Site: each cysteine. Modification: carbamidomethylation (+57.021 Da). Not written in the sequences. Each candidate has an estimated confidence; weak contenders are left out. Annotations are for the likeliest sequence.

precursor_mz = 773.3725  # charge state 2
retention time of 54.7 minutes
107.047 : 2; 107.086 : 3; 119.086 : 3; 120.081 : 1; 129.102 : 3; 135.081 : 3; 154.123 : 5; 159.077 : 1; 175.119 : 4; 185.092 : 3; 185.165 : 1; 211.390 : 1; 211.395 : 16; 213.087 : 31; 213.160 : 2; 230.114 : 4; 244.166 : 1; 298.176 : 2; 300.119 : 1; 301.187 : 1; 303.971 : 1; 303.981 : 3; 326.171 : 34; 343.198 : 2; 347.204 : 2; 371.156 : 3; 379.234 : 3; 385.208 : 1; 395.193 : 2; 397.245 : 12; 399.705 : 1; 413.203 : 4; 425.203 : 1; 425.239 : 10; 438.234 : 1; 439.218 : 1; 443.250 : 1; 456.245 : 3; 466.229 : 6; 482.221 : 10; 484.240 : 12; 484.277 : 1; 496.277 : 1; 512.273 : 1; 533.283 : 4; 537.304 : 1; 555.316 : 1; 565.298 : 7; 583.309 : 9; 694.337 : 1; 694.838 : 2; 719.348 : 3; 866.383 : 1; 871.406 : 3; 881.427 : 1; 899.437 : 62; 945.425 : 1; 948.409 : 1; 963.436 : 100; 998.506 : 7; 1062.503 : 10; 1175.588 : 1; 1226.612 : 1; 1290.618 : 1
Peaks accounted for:
y1 +R	175.119
y3 +TA	347.204
y4 +W	533.283
y6 +GE	719.348
y7 +M(ox)	866.383
y8 +P	963.436
y8^2	482.221
y9 +V	1062.503
y10 +L	1175.588
y11 +D	1290.618
y12^2 +P	694.337
b2 +AS	159.077
b4 +PD	371.156
b5 +L	484.240
b6 +V	583.309
y8-CH4SO	899.437
y8-H2O	945.425
y9-CH4SO	998.506
y11-CH4SO	1226.612
b5-H2O	466.229
b6-H2O	565.298
a5	456.245
a6	555.316
int(SP)	185.092
int(LV-CO)	185.165
int(PD)	213.087
int(LV)	213.160
int(SPD)	300.119
int(PDL)	326.171
int(SPDL)	413.203
int(PDLV)	425.239
y12^2 iso1	694.838
Putative peptide: ASPDLVPM(ox)GEWTAR
Chance of being right: 99%
Close rivals: n/a
Chemical formula: C67H104N18O22S; Monoisotopic mass: 1544.7293 Da; Precursor error: +0.7 ppm; Protein match: AP-2 complex subunit alpha-1 (Ap2a1, P17426); Protein's organism: Mus musculus; Residues whose order the peaks leave open: A1-S2, G9-E10, T12-A13

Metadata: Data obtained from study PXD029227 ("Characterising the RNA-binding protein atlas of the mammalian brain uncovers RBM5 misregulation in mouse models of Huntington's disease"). Organism: Mus musculus. Sample conditions: material: brain hemisphere dissociated cells; genotype: wild type (R6/2 littermate); treatment: not cross-linked; extract: oligo(dT) pull-down of RNA-bound peptides; method: Q Exactive HF, C18 nanoLC, DDA. Proteins were proteolysed with trypsin. Peptides were fragmented with HCD.